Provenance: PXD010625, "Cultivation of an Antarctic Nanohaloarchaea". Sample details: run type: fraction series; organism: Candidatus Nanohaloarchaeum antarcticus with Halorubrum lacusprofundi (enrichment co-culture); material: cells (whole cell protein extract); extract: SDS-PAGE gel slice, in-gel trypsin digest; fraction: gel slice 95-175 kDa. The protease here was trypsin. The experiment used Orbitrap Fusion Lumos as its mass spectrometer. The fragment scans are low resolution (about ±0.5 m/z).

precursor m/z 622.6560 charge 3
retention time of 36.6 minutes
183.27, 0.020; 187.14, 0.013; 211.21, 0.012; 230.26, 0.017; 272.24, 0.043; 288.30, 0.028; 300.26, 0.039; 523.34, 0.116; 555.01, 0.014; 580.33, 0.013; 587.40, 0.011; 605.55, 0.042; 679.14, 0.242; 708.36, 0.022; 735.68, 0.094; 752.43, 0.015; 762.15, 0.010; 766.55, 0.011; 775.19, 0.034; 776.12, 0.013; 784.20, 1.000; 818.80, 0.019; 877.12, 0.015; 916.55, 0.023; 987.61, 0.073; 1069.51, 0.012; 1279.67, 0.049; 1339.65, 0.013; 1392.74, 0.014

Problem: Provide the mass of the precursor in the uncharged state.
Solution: In daltons, 1864.946, from (m/z − 1.00728) × 3.

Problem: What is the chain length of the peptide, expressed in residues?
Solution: The peptide has 15 residues.

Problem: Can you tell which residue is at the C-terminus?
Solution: R = arginine.

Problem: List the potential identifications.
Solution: LWPIFTGERGEYELR - very strong, 99%

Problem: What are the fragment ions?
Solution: a2 272.24; y2 288.30; b2 300.26; y13+++ 523.34; y10++ 605.55; y11++ 679.14; y12++ 735.68; y13-H2O++ 775.19; y13++ 784.20; a8 916.55

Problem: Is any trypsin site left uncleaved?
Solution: The chain stayed uncut after R9, which makes 1.

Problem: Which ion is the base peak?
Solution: m/z 784.20 is y13++: the last 13 residues (PIFTGERGEYELR), charge 2+.

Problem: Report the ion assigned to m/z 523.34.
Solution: That's y13+++ at m/z 523.34, in other words the last 13 residues (PIFTGERGEYELR), charge 3+.

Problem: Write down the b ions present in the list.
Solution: b2.